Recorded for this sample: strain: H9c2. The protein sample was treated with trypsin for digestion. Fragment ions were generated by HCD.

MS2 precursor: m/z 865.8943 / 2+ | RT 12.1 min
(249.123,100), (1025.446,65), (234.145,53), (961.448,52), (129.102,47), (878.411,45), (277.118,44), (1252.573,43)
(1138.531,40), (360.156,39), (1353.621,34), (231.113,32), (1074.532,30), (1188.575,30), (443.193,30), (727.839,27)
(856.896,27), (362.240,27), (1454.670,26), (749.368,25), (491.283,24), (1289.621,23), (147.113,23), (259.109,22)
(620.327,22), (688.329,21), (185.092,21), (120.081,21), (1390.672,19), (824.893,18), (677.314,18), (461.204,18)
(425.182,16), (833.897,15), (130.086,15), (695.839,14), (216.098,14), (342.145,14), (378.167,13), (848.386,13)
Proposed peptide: EFTTNLM[+15.9949]EEEEKSK
Probability correct: 99%
Mods: oxidation on M7; Precursor mass error: +1.4 ppm; Matched intensity: 88%; Backbone bonds with an ion: 12 of 13; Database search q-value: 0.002; Termini: one end was not made by the enzyme
Peaks accounted for:
Imm-F	120.081
y1-H2O	129.102
y1-NH3	130.086
y1	147.113
internal TN	216.098
y2	234.145
a2	249.123
b2-H2O	259.109
b2	277.118
b3-H2O	360.156
y3	362.240
b3	378.167
b4-H2O	461.204
y4	491.283
y5	620.327
y11++	677.314
b6-H2O	688.329
y12-CH4SO++	695.839
y12++	727.839
y6	749.368
p-CH4SO++	833.897
p-H2O++	856.896
y7	878.411
y8-CH4SO	961.448
y8	1025.446
y9-CH4SO	1074.532
y9	1138.531
y10-CH4SO	1188.575
y10	1252.573
y11-CH4SO	1289.621
y11	1353.621
y12-CH4SO	1390.672
y12	1454.670